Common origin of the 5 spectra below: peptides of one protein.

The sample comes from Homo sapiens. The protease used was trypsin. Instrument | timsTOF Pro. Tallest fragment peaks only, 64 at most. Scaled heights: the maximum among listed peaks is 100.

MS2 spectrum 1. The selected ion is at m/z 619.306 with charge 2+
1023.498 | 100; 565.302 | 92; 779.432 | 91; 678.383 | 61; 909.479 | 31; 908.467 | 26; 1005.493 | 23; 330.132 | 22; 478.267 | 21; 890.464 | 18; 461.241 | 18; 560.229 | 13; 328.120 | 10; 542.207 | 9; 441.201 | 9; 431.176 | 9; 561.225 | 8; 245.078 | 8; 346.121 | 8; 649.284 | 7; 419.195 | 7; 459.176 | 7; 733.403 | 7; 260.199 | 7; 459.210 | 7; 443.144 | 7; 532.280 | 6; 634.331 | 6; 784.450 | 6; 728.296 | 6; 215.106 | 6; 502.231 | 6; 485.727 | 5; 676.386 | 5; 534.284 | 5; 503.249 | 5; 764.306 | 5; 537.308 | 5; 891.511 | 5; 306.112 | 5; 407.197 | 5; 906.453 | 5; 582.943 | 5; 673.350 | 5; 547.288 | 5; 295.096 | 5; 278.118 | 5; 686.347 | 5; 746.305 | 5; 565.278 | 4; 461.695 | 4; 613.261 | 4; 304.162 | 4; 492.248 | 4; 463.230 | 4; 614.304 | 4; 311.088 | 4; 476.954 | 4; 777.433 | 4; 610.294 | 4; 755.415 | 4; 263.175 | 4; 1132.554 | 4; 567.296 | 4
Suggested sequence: DVDETISW(diox)IK, highly likely, 90%
Identified fragments: y2 = 260.20, y3 = 478.27, y4 = 565.30, y5 = 678.38, y6 = 779.43, y7 = 908.47, y8 = 1023.50, b2 = 215.11, b3 = 330.13, b4 = 459.18, b5 = 560.23, y3-NH3 = 461.24, y4-H2O = 547.29, y7-H2O = 890.46, y8-H2O = 1005.49, y8-H2O(2+) = 503.25, b5-H2O = 542.21, precursor-H2O(2+) = 610.29, int(DE) = 245.08, int(SW(diox)-CO) = 278.12, int(SW(diox)) = 306.11, int(ISW(diox)) = 419.20, int(DETI) = 459.21, int(ISW(diox)I) = 532.28

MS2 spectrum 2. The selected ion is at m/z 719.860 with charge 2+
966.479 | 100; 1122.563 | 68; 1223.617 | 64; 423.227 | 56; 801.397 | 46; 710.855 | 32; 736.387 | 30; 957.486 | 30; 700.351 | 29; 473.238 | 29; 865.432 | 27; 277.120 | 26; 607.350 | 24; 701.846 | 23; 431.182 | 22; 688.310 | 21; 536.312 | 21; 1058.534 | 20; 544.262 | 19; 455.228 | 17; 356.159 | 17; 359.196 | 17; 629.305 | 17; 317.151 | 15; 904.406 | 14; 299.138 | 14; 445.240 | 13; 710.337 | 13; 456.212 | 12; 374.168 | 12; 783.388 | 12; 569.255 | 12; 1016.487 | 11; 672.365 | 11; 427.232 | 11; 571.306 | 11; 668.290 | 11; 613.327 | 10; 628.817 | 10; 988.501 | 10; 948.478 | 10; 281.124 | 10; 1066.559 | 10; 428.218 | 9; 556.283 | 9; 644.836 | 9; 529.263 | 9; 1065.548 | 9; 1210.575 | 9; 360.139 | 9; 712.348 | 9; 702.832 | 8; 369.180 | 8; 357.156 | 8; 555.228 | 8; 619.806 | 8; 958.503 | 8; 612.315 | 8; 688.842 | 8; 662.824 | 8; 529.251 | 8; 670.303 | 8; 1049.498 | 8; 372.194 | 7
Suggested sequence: NTTGVTEEALKEF, almost certain, 99%
Identified fragments: y3 = 423.23, y4 = 536.31, y5 = 607.35, y6 = 736.39, y7 = 865.43, y8 = 966.48, y9 = 1065.55, y10 = 1122.56, y11 = 1223.62, y11(2+) = 612.32, y12(2+) = 662.82, b3 = 317.15, b4 = 374.17, b5 = 473.24, b10 = 1016.49, y2-H2O = 277.12, y8-H2O = 948.48, b3-H2O = 299.14, b4-H2O = 356.16, b5-H2O = 455.23, b5-NH3 = 456.21, b6-H2O = 556.28, a5 = 445.24, a10 = 988.50, precursor-H2O(2+) = 710.86, int(TTGV) = 359.20, int(TEE) = 360.14, y9 iso1 = 1066.56

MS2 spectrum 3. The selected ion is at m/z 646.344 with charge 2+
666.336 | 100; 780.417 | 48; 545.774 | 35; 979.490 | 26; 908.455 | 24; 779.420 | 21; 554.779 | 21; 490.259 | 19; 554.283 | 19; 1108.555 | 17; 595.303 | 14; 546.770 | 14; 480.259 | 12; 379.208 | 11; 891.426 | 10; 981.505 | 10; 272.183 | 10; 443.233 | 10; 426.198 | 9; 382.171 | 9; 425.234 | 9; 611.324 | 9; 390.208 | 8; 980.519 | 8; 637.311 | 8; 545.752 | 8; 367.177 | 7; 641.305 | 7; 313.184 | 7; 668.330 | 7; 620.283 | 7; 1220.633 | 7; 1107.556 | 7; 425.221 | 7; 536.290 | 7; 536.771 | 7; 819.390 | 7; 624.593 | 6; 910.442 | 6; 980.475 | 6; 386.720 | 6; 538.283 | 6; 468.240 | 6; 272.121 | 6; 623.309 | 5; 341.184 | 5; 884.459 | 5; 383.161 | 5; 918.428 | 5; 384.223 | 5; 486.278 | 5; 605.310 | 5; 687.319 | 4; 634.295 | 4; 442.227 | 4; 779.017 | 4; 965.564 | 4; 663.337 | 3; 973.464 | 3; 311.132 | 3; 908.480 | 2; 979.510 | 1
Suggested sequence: ALQAEIAGHEPR, almost certain, 99%
Identified fragments: y4 = 538.28, y5 = 595.30, y6 = 666.34, y7 = 779.42, y7(2+) = 390.21, y8 = 908.46, y9 = 979.49, y9(2+) = 490.26, y10 = 1107.56, y10(2+) = 554.28, y11 = 1220.63, b3 = 313.18, b4 = 384.22, y8-NH3 = 891.43, y10-NH3(2+) = 545.77, int(IAGH) = 379.21, int(LQAE) = 442.23

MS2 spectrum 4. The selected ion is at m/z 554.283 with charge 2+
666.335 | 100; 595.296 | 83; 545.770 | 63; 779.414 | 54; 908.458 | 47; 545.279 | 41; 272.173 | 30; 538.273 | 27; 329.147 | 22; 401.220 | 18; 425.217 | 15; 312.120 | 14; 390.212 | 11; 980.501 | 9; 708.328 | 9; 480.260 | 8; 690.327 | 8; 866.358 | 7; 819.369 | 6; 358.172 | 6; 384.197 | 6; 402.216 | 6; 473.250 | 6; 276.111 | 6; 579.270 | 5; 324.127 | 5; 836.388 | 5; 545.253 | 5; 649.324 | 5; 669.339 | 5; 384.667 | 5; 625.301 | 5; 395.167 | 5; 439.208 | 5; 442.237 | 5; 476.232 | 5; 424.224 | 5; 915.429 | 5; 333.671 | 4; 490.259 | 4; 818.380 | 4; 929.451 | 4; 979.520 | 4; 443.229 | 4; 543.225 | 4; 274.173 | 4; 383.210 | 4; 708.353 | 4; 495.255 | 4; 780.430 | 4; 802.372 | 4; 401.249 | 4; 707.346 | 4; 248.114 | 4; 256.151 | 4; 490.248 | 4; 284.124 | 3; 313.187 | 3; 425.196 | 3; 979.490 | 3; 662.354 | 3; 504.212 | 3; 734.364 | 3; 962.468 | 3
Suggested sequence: QAEIAGHEPR, almost certain, 99%
Identified fragments: y2 = 272.17, y3 = 401.22, y4 = 538.27, y5 = 595.30, y6 = 666.34, y6(2+) = 333.67, y7 = 779.41, y7(2+) = 390.21, y8 = 908.46, y9 = 979.49, y9(2+) = 490.25, b3 = 329.15, b4 = 442.24, b7 = 707.35, b8 = 836.39, y3-H2O = 383.21, y9-NH3 = 962.47, b3-NH3 = 312.12, b4-H2O = 424.22, b4-NH3 = 425.20, b5-H2O = 495.26, b7-NH3 = 690.33, b8-H2O = 818.38, b8-NH3 = 819.37, b9-H2O = 915.43, precursor-H2O(2+) = 545.28, precursor-NH3(2+) = 545.77, int(AGHE) = 395.17

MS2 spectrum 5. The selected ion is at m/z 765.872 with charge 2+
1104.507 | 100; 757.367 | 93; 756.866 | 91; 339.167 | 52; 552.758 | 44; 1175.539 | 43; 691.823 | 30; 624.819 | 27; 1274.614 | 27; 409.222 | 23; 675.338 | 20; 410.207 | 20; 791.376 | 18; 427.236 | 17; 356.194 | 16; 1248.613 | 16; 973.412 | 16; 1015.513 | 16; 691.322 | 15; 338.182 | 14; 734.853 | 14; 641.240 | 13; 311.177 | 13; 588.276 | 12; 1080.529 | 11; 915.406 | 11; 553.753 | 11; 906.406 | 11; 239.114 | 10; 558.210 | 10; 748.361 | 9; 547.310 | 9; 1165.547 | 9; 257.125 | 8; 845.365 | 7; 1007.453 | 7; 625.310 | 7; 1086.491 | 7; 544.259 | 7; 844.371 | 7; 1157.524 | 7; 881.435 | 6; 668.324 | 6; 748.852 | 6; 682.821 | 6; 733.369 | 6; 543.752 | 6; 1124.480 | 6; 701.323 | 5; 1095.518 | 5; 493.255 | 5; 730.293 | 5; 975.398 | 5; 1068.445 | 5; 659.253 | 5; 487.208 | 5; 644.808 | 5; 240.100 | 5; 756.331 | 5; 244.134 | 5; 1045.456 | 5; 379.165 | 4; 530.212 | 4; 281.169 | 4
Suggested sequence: QQVAPTDDETGKEL, almost certain, 99%
Identified fragments: y5 = 547.31, y7 = 791.38, y8 = 906.41, y9 = 1007.45, y10 = 1104.51, y10(2+) = 552.76, y11 = 1175.54, y11(2+) = 588.28, y12 = 1274.61, b2 = 257.13, b3 = 356.19, y10-H2O = 1086.49, y10-H2O(2+) = 543.75, y11-H2O = 1157.52, b2-H2O = 239.11, b2-NH3 = 240.10, b3-H2O = 338.18, b3-NH3 = 339.17, b4-H2O = 409.22, b4-NH3 = 410.21, b10-NH3 = 1068.45, b11-H2O = 1124.48, b13-H2O(2+) = 691.32, precursor-H2O(2+) = 756.87, int(PTDDET) = 659.25, y10-H2O(2+) iso1 = 544.26, precursor-H2O(2+) iso1 = 757.37

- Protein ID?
  Spectrin alpha chain, non-erythrocytic 1 (SPTAN1, Q13813).